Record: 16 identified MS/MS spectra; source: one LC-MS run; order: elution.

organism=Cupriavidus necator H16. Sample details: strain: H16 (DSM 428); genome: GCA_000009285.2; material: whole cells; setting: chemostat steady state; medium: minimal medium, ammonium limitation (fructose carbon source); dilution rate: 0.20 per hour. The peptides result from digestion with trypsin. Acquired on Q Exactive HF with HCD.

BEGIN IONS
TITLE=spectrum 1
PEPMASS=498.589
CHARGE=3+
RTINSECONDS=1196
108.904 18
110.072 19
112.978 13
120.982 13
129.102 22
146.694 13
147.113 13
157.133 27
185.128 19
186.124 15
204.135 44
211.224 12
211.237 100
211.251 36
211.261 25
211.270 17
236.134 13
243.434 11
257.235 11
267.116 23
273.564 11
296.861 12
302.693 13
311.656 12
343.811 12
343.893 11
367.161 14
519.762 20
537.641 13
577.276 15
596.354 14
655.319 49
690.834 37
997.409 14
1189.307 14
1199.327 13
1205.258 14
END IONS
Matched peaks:
147.113: y1
204.135: y2
519.762: y10²⁺
577.276: y11²⁺
655.319: y13²⁺
690.834: y14²⁺
185.128: b2
129.102: y1-H2O
186.124: y2-H2O
157.133: a2
110.072: imm(H)
Possible peptides:
#1 LAGVDHMHTGTAVGK | 90%
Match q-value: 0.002
Measured neutral mass: 1492.745 Da

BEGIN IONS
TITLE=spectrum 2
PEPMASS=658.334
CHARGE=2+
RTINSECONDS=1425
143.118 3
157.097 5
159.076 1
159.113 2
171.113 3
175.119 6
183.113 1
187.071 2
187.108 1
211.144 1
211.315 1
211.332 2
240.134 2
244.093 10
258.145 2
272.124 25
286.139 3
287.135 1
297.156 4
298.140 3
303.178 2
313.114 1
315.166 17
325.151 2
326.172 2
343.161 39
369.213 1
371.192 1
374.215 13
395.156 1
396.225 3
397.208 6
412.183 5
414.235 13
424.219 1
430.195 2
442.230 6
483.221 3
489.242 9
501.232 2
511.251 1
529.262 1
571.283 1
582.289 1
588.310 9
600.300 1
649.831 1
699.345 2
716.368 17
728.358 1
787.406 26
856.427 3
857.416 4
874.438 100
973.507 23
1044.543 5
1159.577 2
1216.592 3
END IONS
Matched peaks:
175.119: y1
303.178: y2
374.215: y3
489.242: y4
588.310: y5
716.368: y6
787.406: y7
874.438: y8
973.507: y9
1044.543: y10
1159.577: y11
1216.592: y12
157.097: b2
272.124: b3
343.161: b4
442.230: b5
529.262: b6
600.300: b7
728.358: b8
571.283: y5-NH3
699.345: y6-NH3
856.427: y8-H2O
857.416: y8-NH3
325.151: b4-H2O
424.219: b5-H2O
511.251: b6-H2O
582.289: b7-H2O
315.166: a4
414.235: a5
143.118: internal-AV-CO
159.076: internal-SA
159.113: internal-VS-CO
171.113: internal-AV
187.071: internal-DA
187.108: internal-VS
240.134: internal-AVS-H2O
244.093: internal-GDA
258.145: internal-AVS
286.139: internal-DAV
287.135: internal-SAQ
Possible peptides:
#1 VGDAVSAQVDAQR | 99%
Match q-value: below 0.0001
Protein: Alanine--tRNA ligase (alaS, Q0K823)
Organism: Cupriavidus necator
Measured neutral mass: 1314.653 Da

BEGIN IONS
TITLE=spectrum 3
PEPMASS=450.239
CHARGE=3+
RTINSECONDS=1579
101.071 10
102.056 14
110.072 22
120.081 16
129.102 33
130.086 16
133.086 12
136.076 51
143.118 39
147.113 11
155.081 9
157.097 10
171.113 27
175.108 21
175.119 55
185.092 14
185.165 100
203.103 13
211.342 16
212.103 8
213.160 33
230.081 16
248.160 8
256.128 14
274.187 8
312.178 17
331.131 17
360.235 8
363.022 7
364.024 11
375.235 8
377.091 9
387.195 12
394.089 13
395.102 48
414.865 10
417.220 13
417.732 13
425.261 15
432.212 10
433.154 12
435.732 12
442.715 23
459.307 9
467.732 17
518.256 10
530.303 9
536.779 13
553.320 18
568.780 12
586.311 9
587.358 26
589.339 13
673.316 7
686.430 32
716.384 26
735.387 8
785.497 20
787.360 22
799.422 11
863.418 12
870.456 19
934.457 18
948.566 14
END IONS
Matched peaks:
175.119: y1
312.178: y2
425.261: y3
553.320: y4
716.384: y5
863.418: y6
432.212: y6²⁺
934.457: y7
467.732: y7²⁺
518.256: y8²⁺
568.780: y9²⁺
213.160: b2
799.422: y6-CH4SO
870.456: y7-CH4SO
435.732: y7-CH4SO²⁺
536.779: y9-CH4SO²⁺
185.165: a2
101.071: imm(Q)
110.072: imm(H)
136.076: imm(Y)
Possible peptides:
#1 LVTTAM[Oxidation]YQLHR | 99%
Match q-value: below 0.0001
Protein: Beta-ketoadipyl-CoA thiolase (pcaF, Q0K4S3)
Organism: Cupriavidus necator
Measured neutral mass: 1347.695 Da

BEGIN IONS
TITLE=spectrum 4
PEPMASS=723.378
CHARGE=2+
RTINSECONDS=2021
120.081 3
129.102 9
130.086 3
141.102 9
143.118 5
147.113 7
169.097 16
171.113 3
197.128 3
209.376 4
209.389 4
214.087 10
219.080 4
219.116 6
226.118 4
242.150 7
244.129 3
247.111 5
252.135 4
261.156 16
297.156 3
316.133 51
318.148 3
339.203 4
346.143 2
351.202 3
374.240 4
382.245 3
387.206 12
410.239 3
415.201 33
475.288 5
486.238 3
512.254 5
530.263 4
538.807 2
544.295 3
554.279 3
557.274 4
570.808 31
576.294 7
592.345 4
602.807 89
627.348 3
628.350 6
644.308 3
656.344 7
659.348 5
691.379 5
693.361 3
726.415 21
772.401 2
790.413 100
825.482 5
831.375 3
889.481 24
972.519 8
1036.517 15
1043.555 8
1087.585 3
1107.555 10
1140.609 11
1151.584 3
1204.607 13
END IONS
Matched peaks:
147.113: y1
261.156: y2
374.240: y3
475.288: y4
693.361: y6
790.413: y7
889.481: y8
1036.517: y9
1107.555: y10
554.279: y10²⁺
1204.607: y11
602.807: y11²⁺
659.348: y12²⁺
242.150: b3
339.203: b4
410.239: b5
557.274: b6
656.344: b7
129.102: y1-H2O
130.086: y1-NH3
244.129: y2-NH3
726.415: y7-CH4SO
772.401: y7-H2O
825.482: y8-CH4SO
972.519: y9-CH4SO
1043.555: y10-CH4SO
1140.609: y11-CH4SO
570.808: y11-CH4SO²⁺
627.348: y12-CH4SO²⁺
592.345: b7-CH4SO
382.245: a5
628.350: a7
691.379: p-CH4SO²⁺
141.102: internal-PA-CO
143.118: internal-GL-CO
169.097: internal-PA
171.113: internal-GL
197.128: internal-VP
219.080: internal-AM[Oxidation]
219.116: internal-M[Oxidation]V-CO
247.111: internal-M[Oxidation]V
316.133: internal-PAM[Oxidation]
318.148: internal-AM[Oxidation]V
415.201: internal-PAM[Oxidation]V
512.254: internal-PAM[Oxidation]VP
530.263: internal-PAM[Oxidation]TI
644.308: internal-PAM[Oxidation]TIN
Possible peptides:
#1 AGLPAM[Oxidation]VPAM[Oxidation]TINK | 99%
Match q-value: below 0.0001
Protein: Acetyl-CoA acetyltransferase (phaA, P14611)
Organism: Cupriavidus necator
Measured neutral mass: 1444.741 Da

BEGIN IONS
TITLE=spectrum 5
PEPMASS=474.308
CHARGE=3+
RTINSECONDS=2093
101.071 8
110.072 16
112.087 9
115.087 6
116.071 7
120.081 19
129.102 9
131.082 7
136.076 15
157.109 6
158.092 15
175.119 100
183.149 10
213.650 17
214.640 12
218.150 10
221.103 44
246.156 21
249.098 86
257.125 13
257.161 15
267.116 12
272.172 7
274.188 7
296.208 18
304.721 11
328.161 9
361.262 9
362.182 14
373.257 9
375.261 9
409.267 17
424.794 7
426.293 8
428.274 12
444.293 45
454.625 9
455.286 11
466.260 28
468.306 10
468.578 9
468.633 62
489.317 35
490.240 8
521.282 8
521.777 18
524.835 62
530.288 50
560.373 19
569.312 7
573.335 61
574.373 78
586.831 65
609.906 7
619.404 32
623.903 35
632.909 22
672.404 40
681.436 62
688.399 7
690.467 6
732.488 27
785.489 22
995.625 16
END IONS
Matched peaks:
175.119: y1
274.188: y2
373.257: y3
444.293: y4
573.335: y5
672.404: y6
785.489: y7
995.625: y9
632.909: y11²⁺
426.293: b3
213.650: b3²⁺
375.261: b6²⁺
424.794: b7²⁺
489.317: b8²⁺
524.835: b9²⁺
574.373: b10²⁺
623.903: b11²⁺
157.109: y1-H2O
158.092: y1-NH3
257.161: y2-NH3
409.267: b3-NH3
619.404: b5-NH3
732.488: b6-NH3
468.306: p-H2O³⁺
468.633: p-NH3³⁺
455.286: internal-ILVE
112.087: imm(R-NH3)
Possible peptides:
#1 RLRPILVEAVVR | 99%
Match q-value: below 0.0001
Protein: Phosphoribosylaminoimidazole-succinocarboxamide synthase (purC, Q0KE53)
Organism: Cupriavidus necator
Measured neutral mass: 1419.902 Da

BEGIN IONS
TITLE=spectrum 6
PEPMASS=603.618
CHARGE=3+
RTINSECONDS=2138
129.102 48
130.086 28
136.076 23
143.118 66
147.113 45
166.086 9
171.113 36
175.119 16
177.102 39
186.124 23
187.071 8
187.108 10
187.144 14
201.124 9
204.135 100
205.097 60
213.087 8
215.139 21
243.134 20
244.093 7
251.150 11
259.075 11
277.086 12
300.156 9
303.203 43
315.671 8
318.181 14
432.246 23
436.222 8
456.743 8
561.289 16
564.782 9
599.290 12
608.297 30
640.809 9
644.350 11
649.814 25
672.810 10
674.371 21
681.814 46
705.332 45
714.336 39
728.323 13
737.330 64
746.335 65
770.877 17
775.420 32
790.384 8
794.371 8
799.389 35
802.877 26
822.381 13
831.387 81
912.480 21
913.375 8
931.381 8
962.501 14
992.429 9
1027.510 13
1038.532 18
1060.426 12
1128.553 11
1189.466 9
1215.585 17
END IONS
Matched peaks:
147.113: y1
204.135: y2
303.203: y3
432.246: y4
561.289: y5
674.371: y6
775.420: y7
912.480: y8
456.743: y8²⁺
1027.510: y9
1128.553: y10
564.782: y10²⁺
1215.585: y11
608.297: y11²⁺
681.814: y12²⁺
746.335: y13²⁺
802.877: y14²⁺
831.387: y15²⁺
205.097: b2
318.181: b3
129.102: y1-H2O
130.086: y1-NH3
186.124: y2-H2O
187.108: y2-NH3
599.290: y11-H2O²⁺
649.814: y12-CH4SO²⁺
672.810: y12-H2O²⁺
714.336: y13-CH4SO²⁺
737.330: y13-H2O²⁺
770.877: y14-CH4SO²⁺
794.371: y14-NH3²⁺
799.389: y15-CH4SO²⁺
822.381: y15-H2O²⁺
177.102: a2
143.118: internal-GI-CO
171.113: internal-GI
187.144: internal-TL-CO
215.139: internal-TL
243.134: internal-IE
259.075: internal-EM[Oxidation]-H2O
277.086: internal-EM[Oxidation]
300.156: internal-GIE
Possible peptides:
#1 FGIEM[Oxidation]STDHTLEEVGK | 99%
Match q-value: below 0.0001
Measured neutral mass: 1807.832 Da

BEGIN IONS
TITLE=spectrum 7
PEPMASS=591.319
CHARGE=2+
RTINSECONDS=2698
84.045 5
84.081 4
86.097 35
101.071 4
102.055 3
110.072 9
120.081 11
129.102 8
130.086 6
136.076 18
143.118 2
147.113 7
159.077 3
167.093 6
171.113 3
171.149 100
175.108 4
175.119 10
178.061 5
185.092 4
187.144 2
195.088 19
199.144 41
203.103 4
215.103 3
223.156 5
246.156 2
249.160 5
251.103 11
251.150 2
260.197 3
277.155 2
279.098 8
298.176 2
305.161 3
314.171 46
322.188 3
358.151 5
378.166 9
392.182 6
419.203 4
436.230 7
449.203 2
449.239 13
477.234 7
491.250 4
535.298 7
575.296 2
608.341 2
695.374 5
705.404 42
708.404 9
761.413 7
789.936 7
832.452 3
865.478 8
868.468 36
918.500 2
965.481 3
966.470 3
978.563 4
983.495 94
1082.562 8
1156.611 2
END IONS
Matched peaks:
175.119: y1
322.188: y2
436.230: y3
535.298: y4
705.404: y6
868.468: y7
983.495: y8
1082.562: y9
199.144: b2
314.171: b3
477.234: b4
305.161: y2-NH3
419.203: y3-NH3
575.296: y5-NH3
965.481: y8-H2O
966.470: y8-NH3
171.149: a2
449.239: a4
143.118: internal-IG-CO
171.113: internal-IG
215.103: internal-VD
249.160: internal-YI-CO
251.103: internal-DY-CO
277.155: internal-YI
279.098: internal-DY
378.166: internal-VDY
392.182: internal-DYI
449.203: internal-DYIG
491.250: internal-VDYI
86.097: imm(L/I)
120.081: imm(F)
136.076: imm(Y)
Possible peptides:
#1 VVDYIGVNFR | 99%
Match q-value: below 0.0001
Protein: Uncharacterized protein (PHG367, Q7WWX5)
Organism: Cupriavidus necator
Measured neutral mass: 1180.623 Da
Apparently also in the isolation window: TTLGLSGFSVAK, charge 2, m/z 590.83; its peaks: y1 147.113, b2 203.103, y6 608.341, y7 695.374, y9 865.478, y10 978.563

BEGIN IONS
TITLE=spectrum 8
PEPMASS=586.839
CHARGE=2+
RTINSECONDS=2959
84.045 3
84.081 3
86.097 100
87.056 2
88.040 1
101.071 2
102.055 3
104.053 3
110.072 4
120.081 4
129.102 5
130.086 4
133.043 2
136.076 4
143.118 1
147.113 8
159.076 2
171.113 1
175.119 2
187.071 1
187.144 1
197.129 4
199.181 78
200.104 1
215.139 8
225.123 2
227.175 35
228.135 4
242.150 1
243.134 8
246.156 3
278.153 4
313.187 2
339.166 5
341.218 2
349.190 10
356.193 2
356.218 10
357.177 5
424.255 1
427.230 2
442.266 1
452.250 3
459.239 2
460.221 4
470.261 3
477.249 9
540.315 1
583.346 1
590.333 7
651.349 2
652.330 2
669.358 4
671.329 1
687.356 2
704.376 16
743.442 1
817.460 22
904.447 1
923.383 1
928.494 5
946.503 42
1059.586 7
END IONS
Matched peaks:
147.113: y1
278.153: y2
349.190: y3
477.249: y4
590.333: y5
704.376: y6
817.460: y7
946.503: y8
1059.586: y9
227.175: b2
356.218: b3
583.346: b5
129.102: y1-H2O
130.086: y1-NH3
459.239: y4-H2O
460.221: y4-NH3
687.356: y6-NH3
928.494: y8-H2O
199.181: a2
200.104: internal-QA
215.139: internal-LE-CO
225.123: internal-LE-H2O
228.135: internal-LN
242.150: internal-LQ
243.134: internal-LE
313.187: internal-LQA
339.166: internal-ELN-H2O
341.218: internal-LNL
356.193: internal-NLQ
357.177: internal-ELN
427.230: internal-NLQA
470.261: internal-LELN
84.045: imm(E-H2O)
84.081: imm(K-NH3)
86.097: imm(L/I)
87.056: imm(N)
101.071: imm(Q)
102.055: imm(E)
104.053: imm(M)
Possible peptides:
#1 LLELNLQAMK | 99%
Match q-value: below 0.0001
Protein: Phasin (PHA-granule associated protein) (phaP4, Q0JZM1)
Organism: Cupriavidus necator
Measured neutral mass: 1171.663 Da

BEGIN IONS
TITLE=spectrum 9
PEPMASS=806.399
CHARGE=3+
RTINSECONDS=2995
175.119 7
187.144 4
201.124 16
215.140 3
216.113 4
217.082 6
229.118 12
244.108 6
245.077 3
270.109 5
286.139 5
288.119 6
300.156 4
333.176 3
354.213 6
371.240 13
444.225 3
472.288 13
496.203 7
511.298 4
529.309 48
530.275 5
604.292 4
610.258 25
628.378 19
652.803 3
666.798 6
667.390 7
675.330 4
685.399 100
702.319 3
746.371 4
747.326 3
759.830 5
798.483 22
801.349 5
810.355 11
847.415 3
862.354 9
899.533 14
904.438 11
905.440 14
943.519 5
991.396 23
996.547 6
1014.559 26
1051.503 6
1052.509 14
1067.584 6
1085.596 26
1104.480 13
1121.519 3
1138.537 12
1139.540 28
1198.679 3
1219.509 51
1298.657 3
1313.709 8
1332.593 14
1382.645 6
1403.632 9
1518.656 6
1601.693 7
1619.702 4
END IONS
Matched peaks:
175.119: y1
371.240: y3
472.288: y4
529.309: y5
628.378: y6
685.399: y7
798.483: y8
899.533: y9
1014.559: y10
1085.596: y11
1198.679: y12
1313.709: y13
530.275: b4
747.326: b6
862.354: b7
991.396: b8
496.203: b8²⁺
1104.480: b9
1219.509: b10
610.258: b10²⁺
1332.593: b11
666.798: b11²⁺
1403.632: b12
702.319: b12²⁺
1518.656: b13
759.830: b13²⁺
1619.702: b14
810.355: b14²⁺
354.213: y3-NH3
511.298: y5-H2O
667.390: y7-H2O
996.547: y10-H2O
1067.584: y11-H2O
1601.693: b14-H2O
801.349: b14-H2O²⁺
187.144: internal-TI-CO
215.140: internal-TI
217.082: internal-DT
245.077: internal-DE
270.109: internal-ADT-H2O
288.119: internal-ADT
300.156: internal-ELG
Possible peptides:
#1 MRELGC[Carbamidomethyl]DEIDIADTIGVGTPVR | 99%
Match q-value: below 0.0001
Protein: hydroxymethylglutaryl-CoA lyase (H16_A0186, Q0KF83)
Organism: Cupriavidus necator
Measured neutral mass: 2416.175 Da
Apparently also in the isolation window: DIGWSFGTAAAAEGEK, charge 2, m/z 805.38; its peaks: b2 229.118, b3 286.139, y3 333.176, y6 604.292, y7 675.330, y8 746.371, y9 847.415, y10 904.438, y11 1051.503, y12 1138.537

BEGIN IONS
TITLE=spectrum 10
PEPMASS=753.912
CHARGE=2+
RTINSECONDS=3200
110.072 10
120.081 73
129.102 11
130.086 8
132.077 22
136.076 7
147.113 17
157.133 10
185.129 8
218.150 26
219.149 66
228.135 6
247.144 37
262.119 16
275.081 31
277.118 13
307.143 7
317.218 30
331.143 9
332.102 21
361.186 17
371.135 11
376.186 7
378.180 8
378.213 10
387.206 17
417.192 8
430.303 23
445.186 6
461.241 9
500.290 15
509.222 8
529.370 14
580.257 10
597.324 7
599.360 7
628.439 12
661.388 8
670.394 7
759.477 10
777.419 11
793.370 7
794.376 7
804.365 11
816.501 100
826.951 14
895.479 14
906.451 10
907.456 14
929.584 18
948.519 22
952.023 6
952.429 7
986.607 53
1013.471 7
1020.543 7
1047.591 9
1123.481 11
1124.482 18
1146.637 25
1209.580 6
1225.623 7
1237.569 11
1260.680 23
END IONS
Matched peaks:
147.113: y1
218.150: y2
317.218: y3
430.303: y4
529.370: y5
628.439: y6
759.477: y7
816.501: y8
929.584: y9
986.607: y10
1146.637: y11
1260.680: y12
247.144: b2
361.186: b3
129.102: y1-H2O
130.086: y1-NH3
219.149: a2
228.135: internal-GIG
262.119: internal-FN
275.081: internal-NC[Carbamidomethyl]
331.143: internal-C[Carbamidomethyl]GI
332.102: internal-NC[Carbamidomethyl]G
387.206: internal-GMVV
445.186: internal-NC[Carbamidomethyl]GI
120.081: imm(F)
Possible peptides:
#1 VFNC[Carbamidomethyl]GIGMVVIVAK | 99%
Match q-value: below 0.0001
Protein: Phosphoribosylformylglycinamidine cyclo-ligase (purM, Q0K769)
Organism: Cupriavidus necator
Measured neutral mass: 1505.809 Da
Apparently also in the isolation window: AIFEVMGVTNVVTK, charge 2, m/z 754.41; its peaks: b2 185.129, b4 461.241, y6 661.388, y9 948.519, y10 1047.591

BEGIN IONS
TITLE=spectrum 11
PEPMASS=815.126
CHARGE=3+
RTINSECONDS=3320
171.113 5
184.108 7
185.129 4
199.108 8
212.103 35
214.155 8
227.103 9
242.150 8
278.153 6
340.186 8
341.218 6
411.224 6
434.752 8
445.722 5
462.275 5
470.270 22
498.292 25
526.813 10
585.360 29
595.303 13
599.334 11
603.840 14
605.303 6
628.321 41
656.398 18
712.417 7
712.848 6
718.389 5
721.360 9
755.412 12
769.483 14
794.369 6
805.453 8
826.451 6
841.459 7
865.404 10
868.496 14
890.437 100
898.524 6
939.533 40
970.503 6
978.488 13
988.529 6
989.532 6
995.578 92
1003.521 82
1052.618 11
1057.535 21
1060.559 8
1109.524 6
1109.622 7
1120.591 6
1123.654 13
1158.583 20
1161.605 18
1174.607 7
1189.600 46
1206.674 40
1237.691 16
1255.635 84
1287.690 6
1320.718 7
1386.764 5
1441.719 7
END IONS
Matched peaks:
585.360: y5
656.398: y6
769.483: y7
898.524: y8
995.578: y9
498.292: y9²⁺
1109.622: y10
1206.674: y11
603.840: y11²⁺
1320.718: y12
755.412: b7
868.496: b8
434.752: b8²⁺
939.533: b9
470.270: b9²⁺
1052.618: b10
526.813: b10²⁺
1123.654: b11
1237.691: b12
340.186: internal-PEI
411.224: internal-PEIA
Possible peptides:
#1 MADKPLVLALANPNPEIAPELVK | 99%
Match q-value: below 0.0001
Protein: Malic enzyme (NAD-binding) (maeA, Q0K6Z3)
Organism: Cupriavidus necator
Measured neutral mass: 2442.356 Da
Apparently also in the isolation window: GRDIYLGDIWPTSEEIHALMK, charge 3, m/z 815.41; its peaks: y2 278.153, y4 462.275, y5 599.334, b5 605.303, y6 712.417, b6 718.389, y7 841.459, b8 890.437, y8 970.503, b9 1003.521, y9 1057.535, y10 1158.583, b10 1189.600, y11 1255.635, y12 1441.719

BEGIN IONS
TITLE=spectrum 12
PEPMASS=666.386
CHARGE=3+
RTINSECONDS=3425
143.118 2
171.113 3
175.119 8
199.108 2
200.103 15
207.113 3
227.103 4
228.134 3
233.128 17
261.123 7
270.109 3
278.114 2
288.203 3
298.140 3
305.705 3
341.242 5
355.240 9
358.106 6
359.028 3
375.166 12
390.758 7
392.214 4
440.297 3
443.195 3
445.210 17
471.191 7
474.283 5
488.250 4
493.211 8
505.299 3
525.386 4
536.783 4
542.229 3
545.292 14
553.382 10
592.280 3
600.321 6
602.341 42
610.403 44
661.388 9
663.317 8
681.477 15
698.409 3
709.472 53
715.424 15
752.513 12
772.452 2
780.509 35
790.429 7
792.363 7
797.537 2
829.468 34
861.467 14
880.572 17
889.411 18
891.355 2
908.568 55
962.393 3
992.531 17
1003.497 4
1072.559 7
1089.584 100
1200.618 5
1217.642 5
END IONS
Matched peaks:
175.119: y1
288.203: y2
474.283: y3
602.341: y5
715.424: y6
829.468: y7
992.531: y8
1089.584: y9
545.292: y9²⁺
1217.642: y10
440.297: b4
553.382: b5
610.403: b6
305.705: b6²⁺
709.472: b7
355.240: b7²⁺
780.509: b8
390.758: b8²⁺
908.568: b9
698.409: b13²⁺
1072.559: y9-NH3
536.783: y9-NH3²⁺
1200.618: y10-NH3
525.386: a5
681.477: a7
752.513: a8
880.572: a9
143.118: internal-LG-CO
171.113: internal-LG
200.103: internal-AQ
228.134: internal-NL
233.128: internal-PY-CO
261.123: internal-PY
278.114: internal-YN
375.166: internal-PYN
488.250: internal-PYNL
Possible peptides:
#1 RLLGIGVAQPYNLGAWLR | 99%
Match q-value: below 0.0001
Protein: ROK family protein (frcR, Q0K140)
Organism: Cupriavidus necator
Measured neutral mass: 1996.136 Da

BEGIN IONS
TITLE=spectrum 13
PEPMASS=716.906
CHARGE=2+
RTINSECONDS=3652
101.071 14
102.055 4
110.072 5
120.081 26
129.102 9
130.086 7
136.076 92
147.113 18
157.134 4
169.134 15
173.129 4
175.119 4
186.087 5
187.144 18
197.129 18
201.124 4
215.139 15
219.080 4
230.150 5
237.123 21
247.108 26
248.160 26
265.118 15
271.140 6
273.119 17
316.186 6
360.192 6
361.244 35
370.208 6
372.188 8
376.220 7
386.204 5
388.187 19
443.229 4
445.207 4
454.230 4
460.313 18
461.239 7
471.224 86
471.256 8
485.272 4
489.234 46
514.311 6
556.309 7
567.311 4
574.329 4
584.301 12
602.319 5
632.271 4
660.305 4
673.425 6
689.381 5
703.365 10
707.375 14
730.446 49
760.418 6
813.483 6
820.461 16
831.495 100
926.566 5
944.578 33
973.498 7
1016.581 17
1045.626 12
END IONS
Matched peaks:
147.113: y1
248.160: y2
361.244: y3
460.313: y4
673.425: y6
730.446: y7
831.495: y8
944.578: y9
1045.626: y10
388.187: b3
489.234: b4
602.319: b5
703.365: b6
973.498: b9
129.102: y1-H2O
130.086: y1-NH3
230.150: y2-H2O
813.483: y8-H2O
926.566: y9-H2O
514.311: y10-H2O²⁺
471.224: b4-H2O
197.129: a2
360.192: a3
461.239: a4
187.144: internal-TL-CO
215.139: internal-TL
237.123: internal-YT-CO
247.108: internal-YT-H2O
265.118: internal-YT
271.140: internal-GNV
316.186: internal-TLT
370.208: internal-GNVV
372.188: internal-TGNV
101.071: imm(Q)
136.076: imm(Y)
Possible peptides:
#1 [Gln->pyro-Glu]-QIYTLTGNVVLTK | 99%
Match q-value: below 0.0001
Protein: Lipopolysaccharide export system protein LptA (lptA, Q0KEN2)
Organism: Cupriavidus necator
Measured neutral mass: 1431.797 Da
Apparently also in the isolation window: SGQIDAM[Oxidation]ANLDPVISMLTQK, charge 3, m/z 716.69; its peaks: b3 273.119, y3 376.220, b4 386.204, y6 707.375, y7 820.461, y9 1016.581

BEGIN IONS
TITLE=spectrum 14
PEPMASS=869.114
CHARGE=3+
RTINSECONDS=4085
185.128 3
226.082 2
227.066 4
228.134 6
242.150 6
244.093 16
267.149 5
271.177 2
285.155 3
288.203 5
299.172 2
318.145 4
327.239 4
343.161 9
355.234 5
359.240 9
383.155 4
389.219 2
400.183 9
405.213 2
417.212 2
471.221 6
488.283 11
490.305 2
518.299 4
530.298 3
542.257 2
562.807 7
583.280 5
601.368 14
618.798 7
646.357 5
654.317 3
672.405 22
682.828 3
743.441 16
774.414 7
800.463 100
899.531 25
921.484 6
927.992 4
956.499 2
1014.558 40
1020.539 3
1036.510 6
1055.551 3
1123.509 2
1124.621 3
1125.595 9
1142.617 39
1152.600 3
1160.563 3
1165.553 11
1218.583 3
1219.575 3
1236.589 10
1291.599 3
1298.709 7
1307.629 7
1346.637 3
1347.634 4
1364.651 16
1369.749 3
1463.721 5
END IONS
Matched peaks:
288.203: y2
359.240: y3
488.283: y4
601.368: y5
672.405: y6
743.441: y7
800.463: y8
899.531: y9
1014.558: y10
1142.617: y11
1298.709: y13
1369.749: y14
185.128: b2
242.150: b3
355.234: b4
518.299: b5
646.357: b6
774.414: b7
921.484: b8
1036.510: b9
1165.553: b10
1236.589: b11
1307.629: b12
1364.651: b13
1463.721: b14
271.177: y2-NH3
1125.595: y11-NH3
562.807: y11-H2O²⁺
1218.583: b11-H2O
1219.575: b11-NH3
1346.637: b13-H2O
1347.634: b13-NH3
327.239: a4
490.305: a5
228.134: internal-VQ
244.093: internal-QD
285.155: internal-GVQ
299.172: internal-AAGV
343.161: internal-VQD
400.183: internal-GVQD
405.213: internal-LYQ
Possible peptides:
#1 ALGLYQQFDEAAGVQDVGAALEALR | 99%
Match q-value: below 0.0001
Protein: Dienelactone hydrolase family protein (H16_A3488, Q0K615)
Organism: Cupriavidus necator
Measured neutral mass: 2604.320 Da

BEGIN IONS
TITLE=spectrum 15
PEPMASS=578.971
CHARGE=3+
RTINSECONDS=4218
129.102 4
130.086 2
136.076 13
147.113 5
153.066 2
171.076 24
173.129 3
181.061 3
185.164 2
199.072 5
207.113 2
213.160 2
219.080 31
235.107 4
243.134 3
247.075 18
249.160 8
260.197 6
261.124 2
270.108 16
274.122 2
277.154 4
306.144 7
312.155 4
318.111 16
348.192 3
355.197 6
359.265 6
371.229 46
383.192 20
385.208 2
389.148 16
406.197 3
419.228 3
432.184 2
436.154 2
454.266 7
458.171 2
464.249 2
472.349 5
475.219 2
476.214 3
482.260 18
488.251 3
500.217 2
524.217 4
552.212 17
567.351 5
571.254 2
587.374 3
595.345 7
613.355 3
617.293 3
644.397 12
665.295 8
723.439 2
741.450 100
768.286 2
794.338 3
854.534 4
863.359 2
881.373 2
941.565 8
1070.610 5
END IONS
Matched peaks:
147.113: y1
260.197: y2
359.265: y3
472.349: y4
587.374: y5
644.397: y6
741.450: y7
371.229: y7²⁺
854.534: y8
941.565: y9
1070.610: y10
247.075: b2
318.111: b3
389.148: b4
552.212: b5
665.295: b6
794.338: b7
881.373: b8
129.102: y1-H2O
130.086: y1-NH3
723.439: y7-H2O
863.359: b8-H2O
219.080: a2
524.217: a5
185.164: internal-LV-CO
207.113: internal-AY-CO
213.160: internal-LV
235.107: internal-AY
243.134: internal-IE
249.160: internal-YI-CO
270.108: internal-PGD
274.122: internal-MAA
277.154: internal-YI
306.144: internal-AAY
348.192: internal-AYI
355.197: internal-SLPG
383.192: internal-LPGD
385.208: internal-GDLV
406.197: internal-YIE
419.228: internal-AAYI
482.260: internal-PGDLV
595.345: internal-PGDLVL
136.076: imm(Y)
Possible peptides:
#1 DMAAYIESLPGDLVLK | 99%
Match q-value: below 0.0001
Protein: C-type cytochrome (H16_A1121, Q0KCK9)
Organism: Cupriavidus necator
Measured neutral mass: 1733.891 Da

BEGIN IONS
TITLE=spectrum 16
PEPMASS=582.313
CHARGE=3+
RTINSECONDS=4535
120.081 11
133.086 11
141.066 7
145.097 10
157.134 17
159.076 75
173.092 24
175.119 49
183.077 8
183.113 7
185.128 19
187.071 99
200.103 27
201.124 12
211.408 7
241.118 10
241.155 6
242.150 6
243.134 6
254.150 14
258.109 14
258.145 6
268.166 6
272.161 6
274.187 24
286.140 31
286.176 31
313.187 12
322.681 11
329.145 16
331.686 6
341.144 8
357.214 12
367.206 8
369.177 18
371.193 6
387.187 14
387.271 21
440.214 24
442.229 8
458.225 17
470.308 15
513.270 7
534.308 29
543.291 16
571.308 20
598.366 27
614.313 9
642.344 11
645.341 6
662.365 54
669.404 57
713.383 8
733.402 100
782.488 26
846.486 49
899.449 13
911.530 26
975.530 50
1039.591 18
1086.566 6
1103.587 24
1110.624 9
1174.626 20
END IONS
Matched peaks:
175.119: y1
274.187: y2
387.271: y3
534.308: y4
662.365: y5
331.686: y5²⁺
733.402: y6
367.206: y6²⁺
846.486: y7
975.530: y8
1103.587: y9
1174.626: y10
187.071: b2
286.140: b3
387.187: b4
458.225: b5
571.308: b6
642.344: b7
899.449: b9
470.308: y4-CH4SO
598.366: y5-CH4SO
645.341: y5-NH3
669.404: y6-CH4SO
782.488: y7-CH4SO
911.530: y8-CH4SO
1039.591: y9-CH4SO
1086.566: y9-NH3
543.291: y9-H2O²⁺
1110.624: y10-CH4SO
369.177: b4-H2O
440.214: b5-H2O
159.076: a2
258.145: a3
145.097: internal-TA-CO
157.134: internal-AL-CO
173.092: internal-TA
183.113: internal-VT-H2O
185.128: internal-AL
200.103: internal-AQ
201.124: internal-VT
243.134: internal-EL
254.150: internal-AVT-H2O
258.109: internal-QE
268.166: internal-TAL-H2O
272.161: internal-AVT
286.176: internal-TAL
313.187: internal-LAQ
329.145: internal-AQE
357.214: internal-TALA
371.193: internal-QEL
442.229: internal-LAQE
Possible peptides:
#1 DAVTALAQELAQM[Oxidation]IVR | 99%
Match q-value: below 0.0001
Protein: Arginine biosynthesis bifunctional protein ArgJ (argJ, Q0K6N4)
Organism: Cupriavidus necator
Measured neutral mass: 1743.917 Da